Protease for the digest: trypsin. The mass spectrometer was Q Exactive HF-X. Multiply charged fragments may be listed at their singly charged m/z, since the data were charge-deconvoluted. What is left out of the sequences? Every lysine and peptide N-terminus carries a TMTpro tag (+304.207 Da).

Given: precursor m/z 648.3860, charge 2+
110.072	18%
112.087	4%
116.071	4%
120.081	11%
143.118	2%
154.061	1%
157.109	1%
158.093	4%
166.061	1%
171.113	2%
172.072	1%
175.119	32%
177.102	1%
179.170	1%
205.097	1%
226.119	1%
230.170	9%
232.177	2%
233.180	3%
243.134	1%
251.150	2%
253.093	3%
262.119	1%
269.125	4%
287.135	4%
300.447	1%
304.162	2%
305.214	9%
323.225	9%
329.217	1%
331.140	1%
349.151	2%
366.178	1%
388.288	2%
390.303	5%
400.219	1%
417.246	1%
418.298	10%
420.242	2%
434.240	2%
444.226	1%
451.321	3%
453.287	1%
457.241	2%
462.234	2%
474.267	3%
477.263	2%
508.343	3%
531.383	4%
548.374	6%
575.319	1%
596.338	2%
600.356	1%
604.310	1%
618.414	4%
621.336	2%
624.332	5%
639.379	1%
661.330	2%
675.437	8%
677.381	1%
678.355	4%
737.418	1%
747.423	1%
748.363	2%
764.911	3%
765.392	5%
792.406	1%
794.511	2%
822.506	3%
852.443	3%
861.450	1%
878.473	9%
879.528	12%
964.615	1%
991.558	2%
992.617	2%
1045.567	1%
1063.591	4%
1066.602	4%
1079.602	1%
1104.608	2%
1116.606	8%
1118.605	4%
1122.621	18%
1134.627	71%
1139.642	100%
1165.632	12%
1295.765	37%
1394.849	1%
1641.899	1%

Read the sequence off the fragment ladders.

In neutral form, the 2+ precursor at m/z 648.3860 has a mass of 1294.757 Da.

y series | from C-terminus | start H2O + H+ (19.018):
y1 175.119: +156.101 = R
y2 304.162: +129.043 = E
y3 417.246: +113.084 = L/I
y4 474.267: +57.021 = G
y5 621.336: +147.069 = F
y6 678.355: +57.019 = G
y7 765.392: +87.037 = S
y8 878.473: +113.081 = L/I
Step from the last y ion to MH+: 417.29 = L/I with the terminal +304.21

b series (read from the N-terminus; start 1.007, a proton):
b1 418.298: +417.291 = L/I with the terminal +304.21
b2 531.383: +113.085 = L/I
b3 618.414: +87.031 = S
b4 675.437: +57.023 = G
b5 822.506: +147.069 = F
b6 879.528: +57.022 = G
b7 992.617: +113.089 = L/I
From the last b ion up to MH+ less water: 285.14 = a gap that could be E + R, or V + W

It matches LLSGFGLER, which is 1294.757 Da by calculation. The steps do not tell L from I, so the letters chosen there are not shown by the ladders.

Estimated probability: 99%
Ions assigned: y(1) 175.119; y(2) 304.162; y(3) 417.246; y(4) 474.267; y(5) 621.336; y(6) 678.355; y(7) 765.392; y(8) 878.473; b(1) 418.298; b(2) 531.383; b(3) 618.414; b(4) 675.437; b(5) 822.506; b(6) 879.528; b(7) 992.617; y(1)-18 157.109; y(1)-17 158.093; y(2)-17 287.135; y(3)-17 400.219; y(4)-17 457.241; y(5)-17 604.310; y(6)-17 661.330; y(7)-17 748.363; y(8)-17 861.450; a(1) 390.303; a(5) 794.511; a(7) 964.615; precursor-18^2 639.379; precursor 1295.765; GFG internal 262.119; SGFG internal 349.151; imm. R-17 112.087; imm. F 120.081; whole tag 305.214